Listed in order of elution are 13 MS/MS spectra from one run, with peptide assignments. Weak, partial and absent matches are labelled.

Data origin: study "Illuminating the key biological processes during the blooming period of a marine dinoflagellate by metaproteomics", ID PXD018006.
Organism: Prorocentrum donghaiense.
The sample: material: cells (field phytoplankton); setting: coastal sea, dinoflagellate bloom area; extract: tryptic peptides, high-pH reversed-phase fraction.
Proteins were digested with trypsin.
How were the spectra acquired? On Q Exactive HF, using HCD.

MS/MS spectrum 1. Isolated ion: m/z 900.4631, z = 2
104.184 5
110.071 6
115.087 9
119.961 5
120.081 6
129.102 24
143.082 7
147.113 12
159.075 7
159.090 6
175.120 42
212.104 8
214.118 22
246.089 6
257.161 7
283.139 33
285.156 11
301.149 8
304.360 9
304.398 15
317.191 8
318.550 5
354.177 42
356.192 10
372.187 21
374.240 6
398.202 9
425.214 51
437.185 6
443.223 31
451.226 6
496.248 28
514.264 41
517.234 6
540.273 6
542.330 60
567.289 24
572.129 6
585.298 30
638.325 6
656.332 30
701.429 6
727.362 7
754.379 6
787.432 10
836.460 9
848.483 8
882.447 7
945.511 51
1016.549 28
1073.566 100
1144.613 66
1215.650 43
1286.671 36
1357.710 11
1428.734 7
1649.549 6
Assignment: GQVASAAAAE(me)QAPYPRAK (20%); alternatively GQVASAAAAEQAPYPR(me)AK (15%)
The peaks do not settle the modification site.
Assignments (first sequence): int AA-CO = 115.087, y1-H2O = 129.102, int AA = 143.082, y1 = 147.113, int AS = 159.075, int AAA = 214.118, a3 = 257.161, b3 = 285.156, int ASAA = 301.149, b4 = 356.192, b5-H2O = 425.214, b5 = 443.223, b6-H2O = 496.248, b6 = 514.264, b7-H2O = 567.289, b7 = 585.298, b8-H2O = 638.325, b8 = 656.332, b9 = 727.362, y9 = 1073.566, y10 = 1144.613, y11 = 1215.650, y12 = 1286.671, y13 = 1357.710

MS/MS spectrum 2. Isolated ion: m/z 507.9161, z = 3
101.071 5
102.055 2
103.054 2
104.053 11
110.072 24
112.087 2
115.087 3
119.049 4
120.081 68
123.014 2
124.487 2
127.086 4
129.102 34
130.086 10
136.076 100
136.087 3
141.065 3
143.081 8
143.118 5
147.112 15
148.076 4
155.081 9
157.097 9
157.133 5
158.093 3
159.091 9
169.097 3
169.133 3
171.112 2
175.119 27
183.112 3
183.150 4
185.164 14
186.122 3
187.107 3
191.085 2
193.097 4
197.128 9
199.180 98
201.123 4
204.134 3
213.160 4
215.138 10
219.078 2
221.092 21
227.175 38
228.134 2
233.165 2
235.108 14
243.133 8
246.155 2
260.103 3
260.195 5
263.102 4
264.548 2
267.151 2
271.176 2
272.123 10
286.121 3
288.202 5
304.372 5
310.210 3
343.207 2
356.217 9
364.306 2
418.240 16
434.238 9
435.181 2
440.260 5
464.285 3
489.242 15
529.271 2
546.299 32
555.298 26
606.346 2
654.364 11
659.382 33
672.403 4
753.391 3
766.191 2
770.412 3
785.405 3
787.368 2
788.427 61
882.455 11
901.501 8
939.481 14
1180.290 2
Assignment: YGVDFGPMVHATAR picked at isotope +1 (99%)
Modifications: none
Molecular formula: C68H101N19O19S
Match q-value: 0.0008
From protein: Aldehyde dehydrogenase domain-containing protein (PCOR1329_LOCUS9554, A0ABN9QAH9)
Assignments: imm. M = 104.053, imm. H = 110.072, imm. R-NH3 = 112.087, imm. F = 120.081, imm. Y = 136.076, y1-NH3 = 158.093, y1 = 175.119, a2 = 193.097, b2 = 221.092, y2 = 246.155, int GVD = 272.123, int GPM = 286.121, y4 = 418.240, b4 = 435.181, y5 = 555.298, y6 = 654.364, y7 = 785.405, y8 = 882.455, y9 = 939.481

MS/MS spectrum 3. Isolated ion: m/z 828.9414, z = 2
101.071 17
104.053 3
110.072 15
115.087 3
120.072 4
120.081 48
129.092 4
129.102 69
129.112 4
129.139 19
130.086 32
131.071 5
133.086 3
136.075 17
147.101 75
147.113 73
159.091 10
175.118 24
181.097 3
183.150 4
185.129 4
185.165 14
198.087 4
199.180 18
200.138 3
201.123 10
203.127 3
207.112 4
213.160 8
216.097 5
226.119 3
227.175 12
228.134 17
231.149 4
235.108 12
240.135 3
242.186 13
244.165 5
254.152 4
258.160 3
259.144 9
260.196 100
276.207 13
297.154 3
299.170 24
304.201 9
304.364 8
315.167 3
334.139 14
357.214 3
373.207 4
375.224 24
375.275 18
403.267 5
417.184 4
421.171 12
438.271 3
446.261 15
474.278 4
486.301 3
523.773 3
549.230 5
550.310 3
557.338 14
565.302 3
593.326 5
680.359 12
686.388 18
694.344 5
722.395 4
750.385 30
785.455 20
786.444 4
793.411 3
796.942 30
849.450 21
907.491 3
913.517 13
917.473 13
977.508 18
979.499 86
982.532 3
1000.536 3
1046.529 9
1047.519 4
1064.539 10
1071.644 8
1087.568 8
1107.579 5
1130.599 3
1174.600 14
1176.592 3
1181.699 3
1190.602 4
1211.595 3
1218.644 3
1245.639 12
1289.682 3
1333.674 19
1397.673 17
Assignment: no reliable match

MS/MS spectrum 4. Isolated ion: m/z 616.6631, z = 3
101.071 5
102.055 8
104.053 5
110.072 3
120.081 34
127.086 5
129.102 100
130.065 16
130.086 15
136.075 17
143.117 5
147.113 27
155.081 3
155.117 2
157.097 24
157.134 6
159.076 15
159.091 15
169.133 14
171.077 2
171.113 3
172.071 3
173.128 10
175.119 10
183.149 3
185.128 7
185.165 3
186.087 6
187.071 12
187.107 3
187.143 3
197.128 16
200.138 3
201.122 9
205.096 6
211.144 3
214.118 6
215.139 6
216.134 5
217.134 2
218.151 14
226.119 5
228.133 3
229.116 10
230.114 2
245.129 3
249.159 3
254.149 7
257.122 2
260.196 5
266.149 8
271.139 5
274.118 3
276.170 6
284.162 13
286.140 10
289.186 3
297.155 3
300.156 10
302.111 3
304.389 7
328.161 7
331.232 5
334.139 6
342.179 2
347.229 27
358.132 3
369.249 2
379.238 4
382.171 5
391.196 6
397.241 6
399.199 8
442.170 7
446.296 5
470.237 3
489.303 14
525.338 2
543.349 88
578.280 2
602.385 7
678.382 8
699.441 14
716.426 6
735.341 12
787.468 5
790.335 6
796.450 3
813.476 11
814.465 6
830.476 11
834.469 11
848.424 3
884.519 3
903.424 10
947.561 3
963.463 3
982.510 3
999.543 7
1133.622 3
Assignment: FKDWSAIDANGVPVSLK picked at isotope +1 (99%)
Modifications: none
Molecular formula: C85H131N21O25
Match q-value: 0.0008
Assignments: imm. F = 120.081, y1-H2O = 129.102, y1-NH3 = 130.086, y1 = 147.113, imm. W = 159.091, y4-NH3++ = 215.139, int GVP = 254.149, y2 = 260.196, int PVS-H2O = 266.149, int NGV = 271.139, b2 = 276.170, int PVS = 284.162, int AID = 300.156, int ANGV = 342.179, y3 = 347.229, int DANG = 358.132, b3 = 391.196, int PVSL = 397.241, y4 = 446.296, y5-H2O = 525.338, y5 = 543.349, y7 = 699.441, b6 = 735.341, y8-NH3 = 796.450, y8 = 813.476, b7 = 848.424, y9 = 884.519, b8 = 963.463, y10-NH3 = 982.510, y10 = 999.543

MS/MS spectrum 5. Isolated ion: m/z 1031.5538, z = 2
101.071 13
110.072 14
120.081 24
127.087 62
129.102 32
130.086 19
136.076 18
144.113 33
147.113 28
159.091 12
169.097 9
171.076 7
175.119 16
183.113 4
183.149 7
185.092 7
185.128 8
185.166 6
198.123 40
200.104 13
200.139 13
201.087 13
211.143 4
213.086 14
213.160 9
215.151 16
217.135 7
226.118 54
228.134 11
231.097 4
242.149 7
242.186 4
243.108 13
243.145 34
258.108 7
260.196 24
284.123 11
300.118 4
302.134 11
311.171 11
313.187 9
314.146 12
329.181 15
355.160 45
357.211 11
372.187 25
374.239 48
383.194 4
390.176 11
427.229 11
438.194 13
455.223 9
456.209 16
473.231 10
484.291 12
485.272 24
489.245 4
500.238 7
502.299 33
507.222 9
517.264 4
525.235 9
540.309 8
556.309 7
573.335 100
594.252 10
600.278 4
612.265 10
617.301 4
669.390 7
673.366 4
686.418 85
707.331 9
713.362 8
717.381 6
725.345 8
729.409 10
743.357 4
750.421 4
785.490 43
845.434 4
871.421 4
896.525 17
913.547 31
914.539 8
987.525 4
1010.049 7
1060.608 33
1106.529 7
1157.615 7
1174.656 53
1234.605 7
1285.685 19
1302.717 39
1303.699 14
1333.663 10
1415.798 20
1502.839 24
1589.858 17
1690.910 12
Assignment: K(carb)AETSSLQNFQVLAQNLK (90%)
Modifications: carbamylation on K1
Molecular formula: C89H148N26O30
Assignments: imm. Q = 101.071, imm. F = 120.081, y1-H2O = 129.102, y1-NH3 = 130.086, a1 = 144.113, y1 = 147.113, int LA = 185.128, int VL-CO = 185.166, int AQ = 200.104, int QV-CO = 200.139, int AE = 201.087, int ET-H2O = 213.086, int VL = 213.160, a2 = 215.151, b2-NH3 = 226.118, int QV = 228.134, int ET = 231.097, int LQ = 242.149, y2-H2O = 242.186, int QN = 243.108, b2 = 243.145, y2 = 260.196, int AET-H2O = 284.123, int AET = 302.134, int SLQ-H2O = 311.171, int LAQ = 313.187, int AQN = 314.146, int SLQ = 329.181, b3-NH3 = 355.160, y3-NH3 = 357.211, b3 = 372.187, y3 = 374.239, int QNF = 390.176, int LAQN = 427.229, b4-H2O = 455.223, b4-NH3 = 456.209, b4 = 473.231, y4-H2O = 484.291, y4-NH3 = 485.272, int NFQV = 489.245, y4 = 502.299, y5-NH3 = 556.309, y5 = 573.335, y6-NH3 = 669.390, y6 = 686.418, b7-NH3 = 743.357, y7 = 785.490, b8-NH3 = 871.421, y8-NH3 = 896.525, y8 = 913.547, y9 = 1060.608, y10 = 1174.656, y11-NH3 = 1285.685, y11 = 1302.717, y12 = 1415.798, y13 = 1502.839, y14 = 1589.858, y15 = 1690.910

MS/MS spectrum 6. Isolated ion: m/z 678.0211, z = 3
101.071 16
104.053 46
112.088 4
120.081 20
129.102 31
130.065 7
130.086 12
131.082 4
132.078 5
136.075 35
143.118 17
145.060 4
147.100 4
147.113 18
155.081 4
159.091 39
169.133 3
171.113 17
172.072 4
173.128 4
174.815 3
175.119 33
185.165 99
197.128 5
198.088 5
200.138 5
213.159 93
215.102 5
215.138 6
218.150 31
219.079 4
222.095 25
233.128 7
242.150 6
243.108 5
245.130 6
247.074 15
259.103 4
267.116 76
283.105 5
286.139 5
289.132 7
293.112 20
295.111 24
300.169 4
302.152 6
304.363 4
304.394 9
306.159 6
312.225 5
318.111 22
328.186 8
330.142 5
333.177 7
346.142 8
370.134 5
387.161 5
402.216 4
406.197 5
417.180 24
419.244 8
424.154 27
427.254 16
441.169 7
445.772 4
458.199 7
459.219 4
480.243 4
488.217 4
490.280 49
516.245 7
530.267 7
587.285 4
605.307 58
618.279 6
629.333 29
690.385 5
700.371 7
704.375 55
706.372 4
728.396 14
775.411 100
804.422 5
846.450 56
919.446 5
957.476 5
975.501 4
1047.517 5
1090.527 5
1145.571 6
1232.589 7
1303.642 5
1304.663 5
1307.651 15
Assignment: VLVDMAVASGNQAAVDALMR picked at isotope +1 (99%)
Modifications: none
Molecular formula: C85H147N25O28S2
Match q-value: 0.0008
From protein: Uncharacterized protein (PCOR1329_LOCUS31628, A0ABN9SQG7)
Assignments: imm. Q = 101.071, imm. M = 104.053, imm. R-NH3 = 112.088, int AV-CO = 143.118, int SG = 145.060, int AV = 171.113, int GN = 172.072, y1 = 175.119, a2 = 185.165, b2 = 213.159, int VD = 215.102, int DM-CO = 219.079, int AVA = 242.150, int NQ = 243.108, int LM = 245.130, int DM = 247.074, int SGN = 259.103, int AVD = 286.139, y2-NH3 = 289.132, int MAV = 302.152, y2 = 306.159, b3 = 312.225, int DMA = 318.111, int LVD = 328.186, int ASGN = 330.142, int VDM = 346.142, int SGNQ = 387.161, y3-NH3 = 402.216, int VDMA = 417.180, y3 = 419.244, b4 = 427.254, y4 = 490.280, y5 = 605.307, b6 = 629.333, y6 = 704.375, b7 = 728.396, y7 = 775.411, y8 = 846.450, y9-NH3 = 957.476, y11 = 1145.571, y13 = 1303.642

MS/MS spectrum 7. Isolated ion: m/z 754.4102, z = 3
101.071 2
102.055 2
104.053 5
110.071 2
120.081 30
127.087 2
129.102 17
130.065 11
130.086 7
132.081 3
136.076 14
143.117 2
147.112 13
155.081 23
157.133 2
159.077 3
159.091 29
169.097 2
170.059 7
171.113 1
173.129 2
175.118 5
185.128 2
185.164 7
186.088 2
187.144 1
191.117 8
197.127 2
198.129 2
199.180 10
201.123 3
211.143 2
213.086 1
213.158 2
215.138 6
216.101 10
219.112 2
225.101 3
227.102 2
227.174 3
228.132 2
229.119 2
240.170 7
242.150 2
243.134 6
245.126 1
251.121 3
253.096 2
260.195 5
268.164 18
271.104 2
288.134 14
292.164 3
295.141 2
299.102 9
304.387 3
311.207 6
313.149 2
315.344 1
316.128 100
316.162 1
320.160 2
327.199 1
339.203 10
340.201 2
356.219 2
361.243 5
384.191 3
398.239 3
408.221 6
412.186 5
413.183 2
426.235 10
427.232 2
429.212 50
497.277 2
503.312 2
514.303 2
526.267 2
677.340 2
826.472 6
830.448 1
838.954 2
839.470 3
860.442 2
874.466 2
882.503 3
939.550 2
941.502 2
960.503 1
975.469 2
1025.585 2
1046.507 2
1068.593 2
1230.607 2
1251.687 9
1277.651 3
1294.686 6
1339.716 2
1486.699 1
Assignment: WELIPGIASPEWHAK(carb)AATIK (40%)
Assignments: imm. E = 102.055, imm. H = 110.071, y1-H2O = 129.102, y1-NH3 = 130.086, y1 = 147.112, imm. W = 159.091, int GIA = 242.150, y2 = 260.195, int IPG = 268.164, a2 = 288.134, b2 = 316.128, int PGIA = 339.203, int ELI = 356.219, y3 = 361.243, int PEW = 413.183, int PGIAS = 426.235, b3 = 429.212, y5 = 503.312, y9 = 1068.593, y11-NH3 = 1277.651, y11 = 1294.686

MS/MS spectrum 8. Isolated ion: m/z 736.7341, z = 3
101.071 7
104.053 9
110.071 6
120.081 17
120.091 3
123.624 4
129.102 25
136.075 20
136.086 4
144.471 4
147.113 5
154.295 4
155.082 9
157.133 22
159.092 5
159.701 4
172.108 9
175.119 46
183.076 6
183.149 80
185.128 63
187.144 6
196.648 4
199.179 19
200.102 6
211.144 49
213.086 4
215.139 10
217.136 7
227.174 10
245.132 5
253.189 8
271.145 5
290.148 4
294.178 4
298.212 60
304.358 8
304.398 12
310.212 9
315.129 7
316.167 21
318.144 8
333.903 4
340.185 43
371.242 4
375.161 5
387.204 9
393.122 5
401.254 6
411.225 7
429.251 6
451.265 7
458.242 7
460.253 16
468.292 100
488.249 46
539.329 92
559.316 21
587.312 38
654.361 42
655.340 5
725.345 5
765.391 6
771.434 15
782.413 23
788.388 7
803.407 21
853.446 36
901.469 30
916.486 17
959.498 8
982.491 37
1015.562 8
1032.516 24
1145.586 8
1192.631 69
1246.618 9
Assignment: IAIMPGYGLVPIEAQDAPPVR picked at isotope +1 (99%)
Modifications: none
Molecular formula: C101H163N25O28S
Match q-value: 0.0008
From protein: Uncharacterized protein (PCOR1329_LOCUS67481, A0ABN9WHS9)
Assignments: imm. Q = 101.071, imm. M = 104.053, imm. Y = 136.075, int PG = 155.082, a2 = 157.133, int AQ-CO = 172.108, y1 = 175.119, int PI-CO = 183.149, b2 = 185.128, int AQ = 200.102, int PI = 211.144, int IM-CO = 217.136, int IM = 245.132, int PPV = 294.178, b3 = 298.212, int LVP = 310.212, int AQD = 315.129, int AIM = 316.167, int PGY = 318.144, int PIE = 340.185, y3 = 371.242, a4 = 401.254, int PIEA = 411.225, b4 = 429.251, y4-NH3 = 451.265, y4 = 468.292, int PGYGL = 488.249, y5 = 539.329, y6 = 654.361, y7-NH3 = 765.391, y7 = 782.413, b8 = 803.407, y8 = 853.446, b9 = 916.486, y9 = 982.491, b10 = 1015.562, y11 = 1192.631

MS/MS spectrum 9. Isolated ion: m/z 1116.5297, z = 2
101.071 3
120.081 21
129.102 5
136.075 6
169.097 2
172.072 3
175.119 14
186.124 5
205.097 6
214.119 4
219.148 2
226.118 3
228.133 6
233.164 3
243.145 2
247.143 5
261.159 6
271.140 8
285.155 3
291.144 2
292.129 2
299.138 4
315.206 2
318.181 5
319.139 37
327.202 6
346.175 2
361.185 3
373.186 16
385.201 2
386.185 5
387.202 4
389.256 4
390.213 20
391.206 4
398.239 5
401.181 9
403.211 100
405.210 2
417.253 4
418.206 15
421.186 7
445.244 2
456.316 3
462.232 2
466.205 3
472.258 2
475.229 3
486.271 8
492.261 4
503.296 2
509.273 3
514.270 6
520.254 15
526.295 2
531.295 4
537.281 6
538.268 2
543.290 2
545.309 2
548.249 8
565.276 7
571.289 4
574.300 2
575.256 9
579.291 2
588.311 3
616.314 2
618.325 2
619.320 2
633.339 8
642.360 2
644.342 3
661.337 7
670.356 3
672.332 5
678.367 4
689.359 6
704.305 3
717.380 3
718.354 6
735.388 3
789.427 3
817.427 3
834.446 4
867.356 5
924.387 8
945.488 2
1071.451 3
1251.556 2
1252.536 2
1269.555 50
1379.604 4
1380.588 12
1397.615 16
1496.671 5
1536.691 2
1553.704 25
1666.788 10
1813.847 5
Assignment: FGNVFLGVQPTFGYEGDPMR picked at isotope +1 (99%)
Modifications: none
Molecular formula: C103H147N25O29S
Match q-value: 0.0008
Assignments: imm. Q = 101.071, imm. F = 120.081, imm. Y = 136.075, int GN = 172.072, y1 = 175.119, int NV-CO = 186.124, b2 = 205.097, int NV = 214.119, int VF-CO = 219.148, int QP = 226.118, int VQ = 228.133, int FL-CO = 233.164, int VF = 247.143, int FL = 261.159, int GNV = 271.140, int GVQ = 285.155, a3 = 291.144, int FLG = 318.181, b3 = 319.139, int PTF = 346.175, int NVF = 361.185, y3-H2O = 385.201, y3-NH3 = 386.185, a4 = 390.213, int LGVQ = 398.239, b4-NH3 = 401.181, y3 = 403.211, b4 = 418.206, a5 = 537.281, b5-NH3 = 548.249, b5 = 565.276, y5 = 575.256, b6-NH3 = 661.337, b6 = 678.367, y6 = 704.305, b7-H2O = 717.380, b7-NH3 = 718.354, b7 = 735.388, b8-NH3 = 817.427, b8 = 834.446, y7 = 867.356, y8 = 924.387, b9-NH3 = 945.488, y9 = 1071.451, y11-H2O = 1251.556, y11-NH3 = 1252.536, y11 = 1269.555, y12-H2O = 1379.604, y12-NH3 = 1380.588, y12 = 1397.615, y13 = 1496.671, y14-NH3 = 1536.691, y14 = 1553.704, y15 = 1666.788, y16 = 1813.847

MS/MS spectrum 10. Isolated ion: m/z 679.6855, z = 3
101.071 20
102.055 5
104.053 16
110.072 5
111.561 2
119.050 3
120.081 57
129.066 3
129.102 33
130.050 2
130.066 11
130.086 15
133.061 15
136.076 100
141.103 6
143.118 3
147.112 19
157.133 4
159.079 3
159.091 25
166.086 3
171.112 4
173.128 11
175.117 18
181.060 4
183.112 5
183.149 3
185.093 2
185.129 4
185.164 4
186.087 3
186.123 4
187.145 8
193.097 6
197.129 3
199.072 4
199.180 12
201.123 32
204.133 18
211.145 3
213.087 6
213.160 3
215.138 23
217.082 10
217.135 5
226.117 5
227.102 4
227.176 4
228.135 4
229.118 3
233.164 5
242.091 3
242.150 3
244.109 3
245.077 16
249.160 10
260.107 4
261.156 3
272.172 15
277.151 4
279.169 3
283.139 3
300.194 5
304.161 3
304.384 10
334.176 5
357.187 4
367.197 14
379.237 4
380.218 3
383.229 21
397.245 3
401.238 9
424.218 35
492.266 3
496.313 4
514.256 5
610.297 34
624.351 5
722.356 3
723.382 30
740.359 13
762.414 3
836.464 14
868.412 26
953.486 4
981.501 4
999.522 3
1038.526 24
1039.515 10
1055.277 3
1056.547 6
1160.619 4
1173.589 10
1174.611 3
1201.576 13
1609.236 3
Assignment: (carb)-EDLLPEQLGYILWGYGK (65%)
Assignments: imm. Q = 101.071, imm. E = 102.055, y1-H2O = 129.102, y1-NH3 = 130.086, imm. Y = 136.076, int LG-CO = 143.118, y1 = 147.112, imm. W = 159.091, int LG = 171.112, int LP-CO = 183.149, y2-H2O = 186.123, int LL-CO = 199.180, int DL-CO = 201.123, y2 = 204.133, int LP = 211.145, int PE = 227.102, int LL = 227.176, int DL = 229.118, int QL = 242.150, int WG = 244.109, int LGY = 334.176, y3 = 367.197, y4 = 424.218, b4 = 514.256, y5 = 610.297, y6 = 723.382, y7 = 836.464, b7 = 868.412, a8 = 953.486, b8 = 981.501, y8 = 999.522, y9-NH3 = 1039.515, y9 = 1056.547, b10 = 1201.576

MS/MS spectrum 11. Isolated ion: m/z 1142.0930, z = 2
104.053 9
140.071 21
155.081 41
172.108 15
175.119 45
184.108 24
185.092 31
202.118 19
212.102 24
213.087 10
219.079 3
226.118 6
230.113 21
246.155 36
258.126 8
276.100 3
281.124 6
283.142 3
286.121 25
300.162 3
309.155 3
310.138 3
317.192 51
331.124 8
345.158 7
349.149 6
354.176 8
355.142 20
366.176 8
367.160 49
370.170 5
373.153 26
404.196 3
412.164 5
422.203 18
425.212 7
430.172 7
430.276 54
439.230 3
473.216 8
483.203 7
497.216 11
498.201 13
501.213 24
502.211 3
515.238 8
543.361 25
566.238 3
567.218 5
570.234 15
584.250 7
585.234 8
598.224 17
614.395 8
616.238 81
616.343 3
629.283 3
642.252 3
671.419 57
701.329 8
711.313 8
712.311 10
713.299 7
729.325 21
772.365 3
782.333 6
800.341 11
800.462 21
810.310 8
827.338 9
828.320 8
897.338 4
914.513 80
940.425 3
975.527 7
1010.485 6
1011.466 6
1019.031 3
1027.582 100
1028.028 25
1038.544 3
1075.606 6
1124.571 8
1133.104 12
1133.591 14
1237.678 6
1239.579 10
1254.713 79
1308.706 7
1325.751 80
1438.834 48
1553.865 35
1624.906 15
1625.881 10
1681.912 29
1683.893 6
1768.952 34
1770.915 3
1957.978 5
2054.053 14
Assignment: not identified

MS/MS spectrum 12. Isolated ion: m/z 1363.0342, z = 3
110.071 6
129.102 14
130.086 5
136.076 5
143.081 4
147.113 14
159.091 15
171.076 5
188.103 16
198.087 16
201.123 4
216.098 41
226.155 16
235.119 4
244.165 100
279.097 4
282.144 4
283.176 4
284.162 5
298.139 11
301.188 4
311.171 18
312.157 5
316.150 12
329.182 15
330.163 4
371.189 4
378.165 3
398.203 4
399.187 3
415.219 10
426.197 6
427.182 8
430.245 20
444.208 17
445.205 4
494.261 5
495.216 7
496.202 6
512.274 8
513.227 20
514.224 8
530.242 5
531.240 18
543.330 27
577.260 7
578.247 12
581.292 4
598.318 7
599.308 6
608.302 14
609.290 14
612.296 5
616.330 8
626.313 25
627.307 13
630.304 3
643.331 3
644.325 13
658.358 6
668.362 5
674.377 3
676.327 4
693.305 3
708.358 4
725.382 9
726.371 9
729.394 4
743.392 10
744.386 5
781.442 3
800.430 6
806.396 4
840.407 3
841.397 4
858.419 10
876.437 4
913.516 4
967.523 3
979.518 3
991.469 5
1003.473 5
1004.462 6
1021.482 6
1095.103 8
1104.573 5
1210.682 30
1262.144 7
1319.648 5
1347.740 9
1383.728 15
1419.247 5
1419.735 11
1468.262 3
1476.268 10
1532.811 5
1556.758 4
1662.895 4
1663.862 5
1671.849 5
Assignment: NTIDSLVDYINAPTTYDGLKDISEVHPSIIAADLWPK picked at isotope +2 (99%)
Modifications: none
Molecular formula: C185H286N44O60
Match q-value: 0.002
Assignments: imm. H = 110.071, y1-H2O = 129.102, y1-NH3 = 130.086, imm. Y = 136.076, int AA = 143.081, y1 = 147.113, imm. W = 159.091, a2 = 188.103, b2-H2O = 198.087, int SL = 201.123, b2 = 216.098, y2-H2O = 226.155, int HP = 235.119, y2 = 244.165, int DY = 279.097, int IDS-H2O = 298.139, a3 = 301.188, b3-H2O = 311.171, b3-NH3 = 312.157, int IDS = 316.150, b3 = 329.182, int APTT = 371.189, int VDY = 378.165, int DSLV = 415.219, b4-H2O = 426.197, b4-NH3 = 427.182, y3 = 430.245, b4 = 444.208, b5-H2O = 513.227, b5 = 531.240, y4 = 543.330, int PTTYD = 578.247, a6 = 616.330, b6-H2O = 626.313, b6 = 644.325, y5 = 658.358, y12++ = 674.377, b7-H2O = 725.382, b7-NH3 = 726.371, y6 = 729.394, b7 = 743.392, y7 = 800.430, b8-H2O = 840.407, b8-NH3 = 841.397, b8 = 858.419, y8 = 913.516, b9-H2O = 1003.473, b9-NH3 = 1004.462, b9 = 1021.482, y20++ = 1095.103, y11 = 1210.682, b12 = 1319.648, y12 = 1347.740, y25++ = 1383.728, y26++ = 1419.247, y27++ = 1476.268, y28++ = 1532.811, y15 = 1662.895, y30++ = 1671.849

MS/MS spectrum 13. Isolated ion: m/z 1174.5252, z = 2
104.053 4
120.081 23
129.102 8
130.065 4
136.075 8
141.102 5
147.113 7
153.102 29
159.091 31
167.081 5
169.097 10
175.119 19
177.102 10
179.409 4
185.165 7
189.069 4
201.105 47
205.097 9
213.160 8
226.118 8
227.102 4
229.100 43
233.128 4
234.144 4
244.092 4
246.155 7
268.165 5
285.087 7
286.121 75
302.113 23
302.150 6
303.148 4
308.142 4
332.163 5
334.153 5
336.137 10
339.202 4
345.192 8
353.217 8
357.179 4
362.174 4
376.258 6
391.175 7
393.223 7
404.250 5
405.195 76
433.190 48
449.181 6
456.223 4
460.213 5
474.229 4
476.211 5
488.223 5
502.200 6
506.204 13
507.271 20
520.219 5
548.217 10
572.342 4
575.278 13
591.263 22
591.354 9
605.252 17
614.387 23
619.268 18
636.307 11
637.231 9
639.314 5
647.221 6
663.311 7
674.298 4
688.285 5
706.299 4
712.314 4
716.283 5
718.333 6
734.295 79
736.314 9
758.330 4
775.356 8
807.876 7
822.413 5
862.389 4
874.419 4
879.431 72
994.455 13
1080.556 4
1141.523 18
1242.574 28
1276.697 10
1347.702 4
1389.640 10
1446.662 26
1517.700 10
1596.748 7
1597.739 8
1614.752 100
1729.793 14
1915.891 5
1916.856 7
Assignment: PMGFWDPAGFTFDGSVENFAR (99%)
Modifications: none
Molecular formula: C109H146N26O31S
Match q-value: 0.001
Assignments: imm. M = 104.053, imm. F = 120.081, int PA-CO = 141.102, imm. W = 159.091, int PA = 169.097, y1 = 175.119, int GF-CO = 177.102, int MG = 189.069, a2 = 201.105, int GF = 205.097, int PAG = 226.118, b2 = 229.100, int EN = 244.092, y2 = 246.155, b3 = 286.121, int WD = 302.113, int FW = 334.153, int MGF = 336.137, int GFW = 391.175, y3 = 393.223, a4 = 405.195, b4 = 433.190, int FWD = 449.181, int GFWD = 506.204, y4 = 507.271, b5 = 619.268, y5 = 636.307, a6 = 706.299, b6-H2O = 716.283, b6 = 734.295, y15++ = 807.876, y7 = 822.413, y8 = 879.431, y9 = 994.455, y10 = 1141.523, y11 = 1242.574, y12 = 1389.640, y13 = 1446.662, y14 = 1517.700, y15-H2O = 1596.748, y15-NH3 = 1597.739, y15 = 1614.752, y16 = 1729.793